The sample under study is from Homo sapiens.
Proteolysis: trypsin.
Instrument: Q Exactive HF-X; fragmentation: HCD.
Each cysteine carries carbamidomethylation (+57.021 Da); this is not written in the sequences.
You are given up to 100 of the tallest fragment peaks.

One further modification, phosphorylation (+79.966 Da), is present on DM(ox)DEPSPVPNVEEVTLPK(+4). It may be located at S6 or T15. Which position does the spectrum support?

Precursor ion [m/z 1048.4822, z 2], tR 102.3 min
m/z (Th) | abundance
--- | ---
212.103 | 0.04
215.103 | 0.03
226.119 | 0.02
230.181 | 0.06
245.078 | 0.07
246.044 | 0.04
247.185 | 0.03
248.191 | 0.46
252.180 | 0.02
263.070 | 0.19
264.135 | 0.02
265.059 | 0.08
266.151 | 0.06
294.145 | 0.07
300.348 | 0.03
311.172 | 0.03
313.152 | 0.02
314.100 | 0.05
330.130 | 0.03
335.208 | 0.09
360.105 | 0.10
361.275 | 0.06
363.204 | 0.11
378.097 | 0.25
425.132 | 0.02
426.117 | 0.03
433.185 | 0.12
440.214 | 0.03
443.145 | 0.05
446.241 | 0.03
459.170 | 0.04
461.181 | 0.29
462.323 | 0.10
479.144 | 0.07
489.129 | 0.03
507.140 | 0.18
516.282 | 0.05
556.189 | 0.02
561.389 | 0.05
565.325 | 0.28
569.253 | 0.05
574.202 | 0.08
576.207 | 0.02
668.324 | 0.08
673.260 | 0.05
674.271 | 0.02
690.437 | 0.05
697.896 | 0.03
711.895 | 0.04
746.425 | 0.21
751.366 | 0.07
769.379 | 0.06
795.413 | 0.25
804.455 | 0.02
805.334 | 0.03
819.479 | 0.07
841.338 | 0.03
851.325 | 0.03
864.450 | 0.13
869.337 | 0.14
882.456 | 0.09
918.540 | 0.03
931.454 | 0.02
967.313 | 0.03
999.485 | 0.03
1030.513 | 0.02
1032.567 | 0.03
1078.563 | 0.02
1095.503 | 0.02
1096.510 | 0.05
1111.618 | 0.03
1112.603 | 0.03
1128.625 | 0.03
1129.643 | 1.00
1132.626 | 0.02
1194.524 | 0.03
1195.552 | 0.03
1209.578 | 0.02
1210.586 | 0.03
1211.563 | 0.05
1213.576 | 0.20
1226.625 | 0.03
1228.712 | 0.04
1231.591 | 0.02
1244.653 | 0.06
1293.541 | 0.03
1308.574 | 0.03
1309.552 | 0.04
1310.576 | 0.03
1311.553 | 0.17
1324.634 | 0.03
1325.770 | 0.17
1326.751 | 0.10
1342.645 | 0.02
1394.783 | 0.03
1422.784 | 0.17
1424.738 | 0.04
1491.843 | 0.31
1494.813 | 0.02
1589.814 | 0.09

S6 is the modified position, so the peptide reads DM(ox)DEPS(ph)PVPNVEEVTLPK(+4). Putting the modification on S6 matches y_10 2+ at 565.325, y_10 at 1129.643 and y_12 at 1325.770; putting it on T15 does not.

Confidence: 99%
Assigned peaks: 212.103 = int. PN, 230.181 = y_2-H2O, 245.078 = int. DE, 248.191 = y_2, 263.070 = b_2, 265.059 = int. PS(ph), 311.172 = int. VPN, 314.100 = b_3-CH4SO, 361.275 = y_3, 378.097 = b_3, 440.214 = int. PNVE, 443.145 = b_4-CH4SO, 461.181 = int. PS(ph)PV, 462.323 = y_4, 479.144 = a_4, 489.129 = b_4-H2O, 507.140 = b_4, 561.389 = y_5, 565.325 = y_10 2+, 668.324 = int. PNVEEV, 690.437 = y_6, 697.896 = y_13-H3PO4 2+, 746.425 = y_14-H3PO4 2+, 795.413 = y_14 2+, 819.479 = y_7, 869.337 = b_8-H3PO4, 918.540 = y_8, 967.313 = b_8, 999.485 = parent-H3PO4 2+, 1129.643 = y_10, 1228.712 = y_11, 1325.770 = y_12, 1394.783 = y_13-H3PO4, 1491.843 = y_14-H3PO4, 1589.814 = y_14